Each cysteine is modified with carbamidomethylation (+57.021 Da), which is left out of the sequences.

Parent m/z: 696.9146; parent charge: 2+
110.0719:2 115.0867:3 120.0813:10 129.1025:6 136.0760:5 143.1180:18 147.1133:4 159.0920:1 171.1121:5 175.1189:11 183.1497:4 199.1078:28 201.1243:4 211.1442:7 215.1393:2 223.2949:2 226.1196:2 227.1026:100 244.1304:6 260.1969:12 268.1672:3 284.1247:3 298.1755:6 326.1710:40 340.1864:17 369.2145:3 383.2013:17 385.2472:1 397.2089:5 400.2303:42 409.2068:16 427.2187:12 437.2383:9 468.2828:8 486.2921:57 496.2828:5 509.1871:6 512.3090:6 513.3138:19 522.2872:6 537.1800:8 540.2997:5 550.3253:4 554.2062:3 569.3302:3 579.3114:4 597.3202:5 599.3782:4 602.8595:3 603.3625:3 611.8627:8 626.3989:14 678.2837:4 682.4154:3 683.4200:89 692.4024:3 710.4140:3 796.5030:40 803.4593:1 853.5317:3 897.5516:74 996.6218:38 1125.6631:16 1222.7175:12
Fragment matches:
| m/z | ion |
|---|---|
| 143.12 | a2 |
| 171.11 | b2 |
| 175.12 | y1 |
| 183.15 | int. LP-CO |
| 199.11 | int. PE-CO |
| 201.12 | int. VT |
| 211.14 | int. LP |
| 215.14 | int. TL |
| 226.12 | int. PGA |
| 227.10 | int. PE |
| 268.17 | b3 |
| 326.17 | int. PEV |
| 340.19 | int. LPE |
| 369.21 | a4 |
| 383.20 | y4-NH3 |
| 385.25 | int. TLGL |
| 397.21 | b4 |
| 400.23 | y4 |
| 427.22 | int. PEVT |
| 513.31 | y5 |
| 540.30 | int. PEVTL |
| 569.33 | a6 |
| 579.31 | b6-H2O |
| 597.32 | b6 |
| 602.86 | y12-H2O²⁺ |
| 603.36 | y12-H2O²⁺ iso1 |
| 611.86 | y12²⁺ |
| 626.40 | y6 |
| 682.42 | a7 |
| 683.42 | y7 |
| 692.40 | b7-H2O |
| 710.41 | b7 |
| 796.50 | y8 |
| 897.55 | y9 |
| 996.62 | y10 |
| 1125.66 | y11 |
| 1222.72 | y12 |
Call: GLPEVTLGLLPGAR (prob. 99%)
Mods: none
Formula: C63H109N17O18
Monoisotopic mass: 1391.8136 Da
Precursor error: +0.7 ppm
Protein: Peroxisomal bifunctional enzyme (EHHADH, Q08426)
Residues: 121-134
Residues whose order the peaks leave open: G1-L2, P11-A13

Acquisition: Organism of origin: Homo sapiens. Sample conditions: material: liver tissue; method: LC-MS/MS, Q Exactive HF. The fragments were produced by HCD.